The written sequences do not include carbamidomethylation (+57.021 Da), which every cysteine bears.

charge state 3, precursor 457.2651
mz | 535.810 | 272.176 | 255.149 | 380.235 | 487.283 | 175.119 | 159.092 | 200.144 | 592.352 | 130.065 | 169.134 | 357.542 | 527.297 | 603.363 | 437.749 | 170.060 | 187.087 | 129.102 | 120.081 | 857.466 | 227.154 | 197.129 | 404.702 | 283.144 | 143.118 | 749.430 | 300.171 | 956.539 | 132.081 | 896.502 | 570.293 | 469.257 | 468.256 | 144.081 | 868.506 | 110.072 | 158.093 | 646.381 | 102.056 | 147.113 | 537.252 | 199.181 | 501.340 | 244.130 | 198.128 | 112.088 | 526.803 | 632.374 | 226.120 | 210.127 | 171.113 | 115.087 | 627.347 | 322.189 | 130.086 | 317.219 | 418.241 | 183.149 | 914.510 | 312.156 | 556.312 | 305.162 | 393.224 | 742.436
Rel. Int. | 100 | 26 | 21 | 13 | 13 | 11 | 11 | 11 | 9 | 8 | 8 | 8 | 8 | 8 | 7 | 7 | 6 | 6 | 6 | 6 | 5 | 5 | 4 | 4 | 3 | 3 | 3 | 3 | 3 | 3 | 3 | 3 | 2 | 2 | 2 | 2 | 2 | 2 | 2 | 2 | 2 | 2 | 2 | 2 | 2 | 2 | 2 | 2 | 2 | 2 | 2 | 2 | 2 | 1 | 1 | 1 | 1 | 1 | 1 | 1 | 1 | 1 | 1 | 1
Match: WLPVDRPIAFR
How sure: 99%
Other contenders: none
Modified residues: none; Formula: C66H100N18O14; Backbone bonds with an ion: 9 of 10; Measured neutral mass: 1368.773 Da
Peak labels: 112.088 -> immonium R-NH3 | 120.081 -> immonium F | 158.093 -> y1-NH3 | 159.092 -> immonium W | 169.134 -> internal PV-CO | 175.119 -> y1 | 197.129 -> internal PV | 272.176 -> a2 | 300.171 -> b2 | 305.162 -> y2-NH3 | 312.156 -> internal PVD | 322.189 -> y2 | 357.542 -> y9 3+ | 380.235 -> y6 2+ | 393.224 -> y3 | 437.749 -> y7 2+ | 468.256 -> internal PVDR | 487.283 -> y8 2+ | 526.803 -> y9-H2O 2+ | 527.297 -> y9-NH3 2+ | 535.810 -> y9 2+ | 592.352 -> y10 2+ | 603.363 -> y5 | 742.436 -> y6-NH3 | 857.466 -> y7-NH3 | 956.539 -> y8-NH3

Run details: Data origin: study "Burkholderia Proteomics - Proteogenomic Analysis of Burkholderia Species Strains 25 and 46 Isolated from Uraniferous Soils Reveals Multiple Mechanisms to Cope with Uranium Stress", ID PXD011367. The sample material stems from Burkholderia sp. H5.7(2011). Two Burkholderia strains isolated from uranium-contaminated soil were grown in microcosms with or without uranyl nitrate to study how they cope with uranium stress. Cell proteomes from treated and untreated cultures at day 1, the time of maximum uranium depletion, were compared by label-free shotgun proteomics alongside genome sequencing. Proteolysis: trypsin. The mass spectrometer used for acquisition was Q Exactive.